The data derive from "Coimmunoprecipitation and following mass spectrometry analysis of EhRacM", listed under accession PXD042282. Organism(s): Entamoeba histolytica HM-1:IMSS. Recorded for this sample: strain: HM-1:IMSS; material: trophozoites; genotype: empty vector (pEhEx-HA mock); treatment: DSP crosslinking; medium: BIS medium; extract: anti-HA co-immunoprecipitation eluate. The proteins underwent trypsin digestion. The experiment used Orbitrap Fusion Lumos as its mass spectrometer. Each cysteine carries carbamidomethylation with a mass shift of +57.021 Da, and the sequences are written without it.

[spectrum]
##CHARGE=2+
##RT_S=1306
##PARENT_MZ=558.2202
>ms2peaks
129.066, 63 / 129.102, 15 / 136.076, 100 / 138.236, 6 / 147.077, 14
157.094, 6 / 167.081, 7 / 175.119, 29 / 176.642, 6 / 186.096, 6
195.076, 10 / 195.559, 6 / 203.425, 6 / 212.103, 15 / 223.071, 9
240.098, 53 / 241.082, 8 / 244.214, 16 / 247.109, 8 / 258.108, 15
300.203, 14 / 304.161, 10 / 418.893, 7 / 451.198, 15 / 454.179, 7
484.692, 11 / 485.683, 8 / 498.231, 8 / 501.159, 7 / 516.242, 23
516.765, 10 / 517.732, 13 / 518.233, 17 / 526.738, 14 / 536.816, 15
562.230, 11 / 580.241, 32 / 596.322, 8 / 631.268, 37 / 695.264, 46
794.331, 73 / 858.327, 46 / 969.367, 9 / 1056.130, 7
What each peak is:
Y immonium: 136.08
y6-CH4SO: 794.33
b2-H2O: 240.10
y5: 695.26
y6: 858.33
y5-CH4SO: 631.27
y4: 580.24
y1: 175.12
y4-CH4SO: 516.24
b2: 258.11
y3: 451.20
y4-H2O: 562.23
y7-H2O^2: 484.69
y2: 304.16
y7-NH3: 969.37
b2-NH3: 241.08
Leading candidate: EQYDEM[+15.9949]ER
Match confidence: confident
Molecular formula: C44H66N12O20S
Monoisotopic mass: 1114.4237 Da
Error: +1.9 ppm
Intensity explained: 61%
Bond coverage: 6 of 7
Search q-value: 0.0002
From protein: SAC3/GANP/THP3 conserved domain-containing protein (EHI_143080, C4MAJ1)
Species: Entamoeba histolytica
Stretches of unproven order: E1-Q2